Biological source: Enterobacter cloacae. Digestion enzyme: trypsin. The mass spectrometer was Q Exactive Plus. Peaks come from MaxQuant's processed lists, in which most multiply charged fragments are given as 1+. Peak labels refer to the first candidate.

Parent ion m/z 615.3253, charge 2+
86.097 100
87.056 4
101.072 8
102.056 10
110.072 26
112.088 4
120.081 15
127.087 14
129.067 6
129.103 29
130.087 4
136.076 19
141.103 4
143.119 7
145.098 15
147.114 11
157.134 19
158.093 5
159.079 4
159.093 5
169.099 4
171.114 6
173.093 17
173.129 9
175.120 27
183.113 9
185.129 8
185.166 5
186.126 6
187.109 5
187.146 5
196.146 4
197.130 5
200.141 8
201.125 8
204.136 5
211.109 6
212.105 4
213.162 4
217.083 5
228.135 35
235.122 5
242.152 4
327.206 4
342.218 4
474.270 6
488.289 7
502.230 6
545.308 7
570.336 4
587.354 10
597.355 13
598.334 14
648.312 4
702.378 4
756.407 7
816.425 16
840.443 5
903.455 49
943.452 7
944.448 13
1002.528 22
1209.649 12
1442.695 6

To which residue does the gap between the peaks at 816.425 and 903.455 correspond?
The residue matching the gap of 87.030 is serine (S), residue mass 87.032.

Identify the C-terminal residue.
Arginine, symbol R.

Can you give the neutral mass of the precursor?
1228.636 Da, calculated as (m/z − 1.00728) × 2.

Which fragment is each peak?
* 175.12 = y1
* 488.29 = y4
* 587.35 = y5
* 702.38 = y6
* 816.43 = y7
* 903.46 = y8
* 1002.53 = y9
* 228.14 = b2
* 327.21 = b3
* 158.09 = y1-NH3
* 342.22 = y3-NH3
* 211.11 = b2-NH3
* 200.14 = a2
* 157.13 = LA-CO internal
* 169.10 = VS-H2O internal
* 185.13 = LA internal
* 187.11 = VS internal
* 86.10 = imm(L/I)
* 87.06 = imm(N)
* 102.06 = imm(E)
* 112.09 = imm(R-NH3)

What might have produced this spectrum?
LNVSNDVELAR (0.99)

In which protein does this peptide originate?
Transcriptional regulatory protein UhpA (DN595_03015, A0AB37VM35), residues 180 to 190 (not unique: other genes encoding it, 4).